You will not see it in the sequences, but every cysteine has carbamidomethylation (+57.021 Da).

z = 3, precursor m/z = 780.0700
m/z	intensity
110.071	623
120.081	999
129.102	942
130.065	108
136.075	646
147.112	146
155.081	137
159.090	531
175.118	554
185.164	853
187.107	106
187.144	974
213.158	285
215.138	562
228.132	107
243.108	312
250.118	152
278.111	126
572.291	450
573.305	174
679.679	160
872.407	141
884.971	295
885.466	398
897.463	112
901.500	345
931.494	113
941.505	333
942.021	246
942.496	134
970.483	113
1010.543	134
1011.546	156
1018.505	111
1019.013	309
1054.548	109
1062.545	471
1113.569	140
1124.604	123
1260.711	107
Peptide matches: {"TLSPGNQLYHLIQNWPHYR as its M+1 isotope": "75%", "TLSPGN(+0.98)QLYHLIQNWPHYR": "10%"}
Taxon: Homo sapiens
Precursor neutral mass: 2337.188 Da (M+1 peak)
What each peak is (top candidate):
- a(2), 187.144
- imm(Y), 136.075
- imm(H), 110.071
- b(2), 215.138
- y(1), 175.118
- imm(W), 159.090
- y(4), 572.291
- y(16)^2 isotope, 1019.013
- y(6), 872.407
- y(8), 1113.569
- y(16)^2, 1018.505

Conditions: Biological source: Homo sapiens. Fragmentation: HCD.